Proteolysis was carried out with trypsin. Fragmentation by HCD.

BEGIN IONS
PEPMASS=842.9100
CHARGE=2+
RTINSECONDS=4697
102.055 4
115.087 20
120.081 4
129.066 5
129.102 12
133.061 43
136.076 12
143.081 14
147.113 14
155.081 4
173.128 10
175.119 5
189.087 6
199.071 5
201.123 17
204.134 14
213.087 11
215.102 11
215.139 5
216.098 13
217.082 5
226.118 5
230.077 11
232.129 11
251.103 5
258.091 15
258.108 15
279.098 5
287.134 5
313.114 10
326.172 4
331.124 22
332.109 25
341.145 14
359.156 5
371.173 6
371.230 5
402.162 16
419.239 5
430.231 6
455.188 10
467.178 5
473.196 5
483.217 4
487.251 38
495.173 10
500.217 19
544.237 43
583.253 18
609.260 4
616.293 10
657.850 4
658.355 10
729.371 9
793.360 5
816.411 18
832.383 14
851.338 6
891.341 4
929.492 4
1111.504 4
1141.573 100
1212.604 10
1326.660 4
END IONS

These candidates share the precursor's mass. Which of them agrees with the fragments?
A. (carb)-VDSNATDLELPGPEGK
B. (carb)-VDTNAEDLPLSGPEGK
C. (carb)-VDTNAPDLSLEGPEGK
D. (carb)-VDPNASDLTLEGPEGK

C: (carb)-VDTNAPDLSLEGPEGK. How many b and y ions match? 6 for A, 13 for B, 16 for C and 8 for D.

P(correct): 0.99
Assigned peaks: 102.055 (immonium E) | 115.087 (a1) | 129.102 (y1-H2O) | 143.081 (b1) | 147.113 (y1) | 155.081 (int GP) | 173.128 (int LS-CO) | 189.087 (int DT-CO) | 199.071 (int DT-H2O) | 201.123 (int LS) | 204.134 (y2) | 213.087 (int PD) | 216.098 (int TN) | 217.082 (int DT) | 258.108 (b2) | 287.134 (int TNA) | 313.114 (int DTN-H2O) | 326.172 (int PDL) | 331.124 (int DTN) | 341.145 (b3-H2O) | 359.156 (b3) | 402.162 (int DTNA) | 430.231 (y4) | 455.188 (b4-H2O) | 473.196 (b4) | 487.251 (y5) | 544.237 (b5) | 616.293 (y6) | 729.371 (y7) | 816.411 (y8) | 929.492 (y9) | 1141.573 (y11) | 1212.604 (y12) | 1326.660 (y13)